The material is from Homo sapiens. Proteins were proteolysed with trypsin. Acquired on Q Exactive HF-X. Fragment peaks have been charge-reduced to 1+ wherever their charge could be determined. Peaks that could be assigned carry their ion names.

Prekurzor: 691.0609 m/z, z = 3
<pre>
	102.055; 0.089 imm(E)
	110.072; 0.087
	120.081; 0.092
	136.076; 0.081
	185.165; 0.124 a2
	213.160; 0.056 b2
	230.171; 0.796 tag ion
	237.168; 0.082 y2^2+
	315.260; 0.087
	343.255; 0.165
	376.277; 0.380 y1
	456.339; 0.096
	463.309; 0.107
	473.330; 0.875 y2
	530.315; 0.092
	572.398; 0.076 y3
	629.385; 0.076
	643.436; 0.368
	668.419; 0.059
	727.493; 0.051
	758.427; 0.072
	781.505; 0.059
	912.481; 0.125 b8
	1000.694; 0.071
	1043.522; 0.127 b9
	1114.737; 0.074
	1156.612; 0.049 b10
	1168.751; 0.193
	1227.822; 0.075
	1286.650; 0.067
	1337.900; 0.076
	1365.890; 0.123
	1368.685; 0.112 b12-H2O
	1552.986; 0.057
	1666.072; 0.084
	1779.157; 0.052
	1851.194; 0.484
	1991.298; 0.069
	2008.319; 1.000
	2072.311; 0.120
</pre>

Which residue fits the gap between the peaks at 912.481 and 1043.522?
The interval measures 131.041 and matches methionine (M), residue mass 131.040.

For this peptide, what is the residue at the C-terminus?
Lysine, i.e. K.

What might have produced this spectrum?
VLEGLREDMLETLVPK[TMT6plex]
Reliability: 99%
Other candidates: -